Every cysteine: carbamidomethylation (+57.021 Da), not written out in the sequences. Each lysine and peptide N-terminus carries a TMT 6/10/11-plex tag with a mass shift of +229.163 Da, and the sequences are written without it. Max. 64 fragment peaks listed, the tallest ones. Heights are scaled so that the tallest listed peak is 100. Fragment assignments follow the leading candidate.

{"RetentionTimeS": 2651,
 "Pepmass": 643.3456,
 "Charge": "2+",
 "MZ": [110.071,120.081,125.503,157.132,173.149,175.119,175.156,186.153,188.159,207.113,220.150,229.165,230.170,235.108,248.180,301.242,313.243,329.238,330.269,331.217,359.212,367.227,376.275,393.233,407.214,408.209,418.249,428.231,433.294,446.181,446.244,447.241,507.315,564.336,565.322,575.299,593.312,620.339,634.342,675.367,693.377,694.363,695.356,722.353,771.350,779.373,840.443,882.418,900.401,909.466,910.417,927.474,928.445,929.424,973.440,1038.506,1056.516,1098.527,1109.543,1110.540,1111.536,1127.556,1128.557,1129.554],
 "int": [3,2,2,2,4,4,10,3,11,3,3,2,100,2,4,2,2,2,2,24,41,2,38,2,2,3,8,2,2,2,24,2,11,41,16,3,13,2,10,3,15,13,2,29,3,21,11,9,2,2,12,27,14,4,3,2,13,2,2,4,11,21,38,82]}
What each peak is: immonium F 120.08 | internal-SF-CO 207.11 | whole tag 230.17 | internal-SF 235.11 | a1 331.22 | b1 359.21 | y1 376.28 | a2 418.25 | b2-H2O 428.23 | b2 446.24 | y2 507.32 | y3 564.34 | a3 565.32 | b3-H2O 575.30 | b3 593.31 | precursor-H2O++ 634.34 | y4-H2O 675.37 | y4 693.38 | a4 694.36 | b4 722.35 | b5 779.37 | y5 840.44 | a6 882.42 | y6-H2O 909.47 | b6 910.42 | y6 927.47
Rank 1: ESFEGMK
Estimated confidence: 99%
Mods: only the fixed ones
Molecular formula: C51[13C]8H94N10[15N]2O17S
Calculated monoisotopic mass: 1284.6790 Da
Explained intensity: 64%
Cleavages seen: 6 of 6

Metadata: The study covers Homo sapiens and Mus musculus. Sample details: method: TMT isobaric labelling, high pH reversed-phase fractionation, nanoLC-MS/MS DDA; fraction: fraction 10. Protein cleavage by trypsin. The spectra were recorded with HCD fragmentation.